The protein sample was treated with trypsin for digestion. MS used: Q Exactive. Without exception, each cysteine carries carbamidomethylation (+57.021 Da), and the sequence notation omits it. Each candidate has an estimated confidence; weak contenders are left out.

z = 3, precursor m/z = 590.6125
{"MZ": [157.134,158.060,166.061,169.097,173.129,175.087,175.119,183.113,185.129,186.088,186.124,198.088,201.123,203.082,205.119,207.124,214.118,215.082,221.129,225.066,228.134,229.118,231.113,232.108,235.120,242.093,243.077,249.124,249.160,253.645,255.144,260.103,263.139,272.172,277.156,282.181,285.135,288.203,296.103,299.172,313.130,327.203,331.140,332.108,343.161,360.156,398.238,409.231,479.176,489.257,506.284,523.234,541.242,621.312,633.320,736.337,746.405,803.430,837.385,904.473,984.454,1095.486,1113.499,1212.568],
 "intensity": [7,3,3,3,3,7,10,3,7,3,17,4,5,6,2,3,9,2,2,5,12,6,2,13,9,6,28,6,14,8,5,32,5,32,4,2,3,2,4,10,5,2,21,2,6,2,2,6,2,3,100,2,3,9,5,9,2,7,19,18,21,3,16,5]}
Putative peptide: GW[+15.9949]ALNVEFTDDPHPR
Certainty: likely
Next best: nothing close
Fragment assignments:
mz,ion
157.134,AL-CO internal
175.119,y1
185.129,AL internal
186.124,NV-CO internal
201.123,VE-CO internal
205.119,y3++
207.124,PH-CO internal
214.118,NV internal
221.129,FT-CO internal
228.134,LN internal
229.118,VE internal
231.113,FT-H2O internal
232.108,a2
235.120,PH internal
242.093,b2-H2O
249.124,FT internal
253.645,y4++
255.144,y2-NH3
260.103,b2
272.172,y2
299.172,ALN internal
313.130,b3-H2O
327.203,LNV internal
331.140,b3
332.108,TDD internal
343.161,NVE internal
360.156,y6-NH3++
398.238,ALNV internal
409.231,y3
479.176,FTDD internal
489.257,y4-NH3
506.284,y4
541.242,b5-NH3
621.312,y5
736.337,y6
837.385,y7
984.454,y8
1095.486,y9-H2O
1113.499,y9
1212.568,y10